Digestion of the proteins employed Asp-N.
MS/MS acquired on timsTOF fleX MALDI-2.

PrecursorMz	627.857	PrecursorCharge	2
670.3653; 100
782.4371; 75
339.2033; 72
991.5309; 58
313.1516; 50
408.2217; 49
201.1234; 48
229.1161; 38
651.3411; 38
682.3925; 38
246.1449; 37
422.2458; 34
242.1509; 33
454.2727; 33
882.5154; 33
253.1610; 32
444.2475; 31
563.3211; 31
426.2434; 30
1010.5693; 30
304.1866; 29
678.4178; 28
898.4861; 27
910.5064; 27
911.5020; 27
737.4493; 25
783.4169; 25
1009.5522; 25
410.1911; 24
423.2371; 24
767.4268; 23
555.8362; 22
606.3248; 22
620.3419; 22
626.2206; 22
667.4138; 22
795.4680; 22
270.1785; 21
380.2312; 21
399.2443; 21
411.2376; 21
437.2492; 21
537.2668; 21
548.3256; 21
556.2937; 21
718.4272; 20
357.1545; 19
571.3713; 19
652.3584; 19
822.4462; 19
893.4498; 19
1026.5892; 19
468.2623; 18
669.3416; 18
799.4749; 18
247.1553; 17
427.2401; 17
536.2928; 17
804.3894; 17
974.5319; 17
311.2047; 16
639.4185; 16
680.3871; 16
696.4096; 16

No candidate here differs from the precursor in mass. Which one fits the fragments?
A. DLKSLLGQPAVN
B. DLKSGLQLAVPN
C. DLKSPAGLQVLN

Answer: C
Ion types: b and y; matched: 4 for A, 4 for B and 8 for C.

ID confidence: 0.99
Annotated peaks:
a2: 201.12
b2: 229.12
int. AGL: 242.15
y2: 246.14
int. SPAG: 313.15
b3-H2O: 339.20
b4: 444.25
b7-H2O: 651.34
b8: 782.44
y9: 898.49
b9: 910.51
b9 iso1: 911.50
b10: 1009.55
y10: 1026.59